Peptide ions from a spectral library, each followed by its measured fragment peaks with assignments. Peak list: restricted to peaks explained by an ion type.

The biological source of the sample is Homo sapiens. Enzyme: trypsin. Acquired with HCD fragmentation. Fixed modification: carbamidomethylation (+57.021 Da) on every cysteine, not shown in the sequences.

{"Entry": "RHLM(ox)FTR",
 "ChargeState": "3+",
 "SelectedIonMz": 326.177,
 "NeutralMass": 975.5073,
 "x": [110.072, 112.088, 120.082, 147.588, 157.109, 158.093, 175.120, 195.125, 203.118, 204.131, 259.141, 261.125, 266.173, 276.168, 277.143, 277.648, 294.169, 304.845, 310.183, 342.183, 379.258, 389.242, 405.224, 406.211, 407.254, 423.237, 506.275, 552.261, 554.289, 570.273, 619.359, 683.355],
 "abundance": [5, 5, 13, 11, 3, 3, 18, 3, 2, 8, 5, 3, 7, 23, 13, 6, 100, 29, 6, 3, 6, 3, 4, 3, 29, 87, 70, 5, 4, 20, 10, 4],
 "ion": ["immonium H", "immonium R-NH3", "immonium F", "b2²⁺", "y1-H2O", "y1-NH3", "y1", "b3-H2O²⁺", "y3-H2O²⁺", "b3²⁺", "y2-NH3", "int(LM(ox))", "a2", "y2", "b2-NH3", "b4²⁺", "b2", "p-CH4SO³⁺", "y5-CH4SO²⁺", "y5²⁺", "a3", "b3-H2O", "y3-H2O", "y3-NH3", "b3", "y3", "y4-CH4SO", "y4-H2O", "b4", "y4", "y5-CH4SO", "y5"]}
Probability correct: 0.99